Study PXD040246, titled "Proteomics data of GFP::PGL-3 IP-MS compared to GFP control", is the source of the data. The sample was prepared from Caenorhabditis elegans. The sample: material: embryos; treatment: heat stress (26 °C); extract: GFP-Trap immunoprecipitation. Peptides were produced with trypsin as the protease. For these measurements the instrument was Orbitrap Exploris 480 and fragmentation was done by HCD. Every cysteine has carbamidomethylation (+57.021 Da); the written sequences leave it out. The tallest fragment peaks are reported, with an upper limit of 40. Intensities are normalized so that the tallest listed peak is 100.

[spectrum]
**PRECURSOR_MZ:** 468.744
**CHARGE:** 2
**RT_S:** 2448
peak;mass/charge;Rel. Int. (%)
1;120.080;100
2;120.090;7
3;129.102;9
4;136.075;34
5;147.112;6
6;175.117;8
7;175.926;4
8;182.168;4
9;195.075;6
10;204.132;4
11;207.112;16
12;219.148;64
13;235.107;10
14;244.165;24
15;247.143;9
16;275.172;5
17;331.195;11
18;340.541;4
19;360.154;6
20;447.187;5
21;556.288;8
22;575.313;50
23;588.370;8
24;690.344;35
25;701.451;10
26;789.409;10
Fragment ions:
- y1, 147.112
- y2, 244.165
- y3, 331.195
- y5, 575.313
- y6, 690.344
- y7, 789.409
- b2, 247.143
- y1-18, 129.102
- a2, 219.148
- int. FS-28, 207.112
- int. FS, 235.107
- int. DPF, 360.154
- int. DPFS, 447.187
- imm(F), 120.080
Candidate peptides: {"FVDPFSPK": "99%"}
Formula: C46H65N9O12 | Explained intensity: 78% | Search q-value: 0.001 | Stretches of unproven order: P4-F5